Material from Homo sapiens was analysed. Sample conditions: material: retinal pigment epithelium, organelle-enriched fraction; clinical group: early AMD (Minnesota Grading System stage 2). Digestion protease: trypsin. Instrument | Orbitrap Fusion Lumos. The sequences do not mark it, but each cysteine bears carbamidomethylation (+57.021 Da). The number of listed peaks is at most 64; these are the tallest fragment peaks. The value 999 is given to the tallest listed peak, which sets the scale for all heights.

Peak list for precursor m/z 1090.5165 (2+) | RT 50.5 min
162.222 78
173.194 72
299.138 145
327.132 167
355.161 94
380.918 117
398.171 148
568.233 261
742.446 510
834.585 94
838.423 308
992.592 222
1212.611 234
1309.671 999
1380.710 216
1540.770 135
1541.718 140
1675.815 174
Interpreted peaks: [(742.446, "y6"), (1212.611, "y11"), (1309.671, "y12 +P"), (1380.710, "y13 +A"), (327.132, "b2 +YY"), (398.171, "b3 +A"), (299.138, "a2"), (355.161, "internal PEQ"), (568.233, "internal PPGNSD")]
Proposed peptide: YYAELCAPPGNSDPEQLKK (0.90)
Molecular formula: C96H146N24O32S | Error: -3.3 ppm | Cleavages seen: 6 of 18 | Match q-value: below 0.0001 | From protein: Phosphopentomutase (PGM2, Q96G03) | Protein's organism: Homo sapiens | Observed mass: 2179.018 Da | Order not fixed by the main ion series: E4-C6, P9-D13, P14-K19